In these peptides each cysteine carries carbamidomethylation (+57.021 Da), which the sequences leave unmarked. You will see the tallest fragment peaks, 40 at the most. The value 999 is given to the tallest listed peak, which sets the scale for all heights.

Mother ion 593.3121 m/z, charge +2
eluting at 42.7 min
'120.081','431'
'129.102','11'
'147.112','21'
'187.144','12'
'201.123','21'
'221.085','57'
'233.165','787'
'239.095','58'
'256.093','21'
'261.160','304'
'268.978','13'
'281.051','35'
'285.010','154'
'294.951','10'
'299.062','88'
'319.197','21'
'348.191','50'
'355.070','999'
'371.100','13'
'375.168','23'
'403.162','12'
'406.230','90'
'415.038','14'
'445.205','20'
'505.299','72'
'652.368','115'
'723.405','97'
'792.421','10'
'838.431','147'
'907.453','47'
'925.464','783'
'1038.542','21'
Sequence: FLSN(deam)AFVSTAK (99%)
Modified residues: deamidation on N4
Monoisotopic mass: 1184.6077 Da
Precursor mass error: +1.6 ppm
Cleavages seen: 9 of 10
Protein match: Tudor-interacting repair regulator protein (NUDT16L1, Q9BRJ7)
Species: Homo sapiens
Residues the ladder does not order: T9-A10
Peaks accounted for:
mz,ion
120.081,imm. F
129.102,y1-H2O
147.112,y1
201.123,y2-NH3
233.165,a2
261.160,b2
319.197,y3
348.191,b3
406.230,y4
445.205,b4-H2O
505.299,y5
652.368,y6
723.405,y7
838.431,y8
907.453,y9-H2O
925.464,y9
1038.542,y10

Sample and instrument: The analysed material came from Homo sapiens. Frag. method: HCD.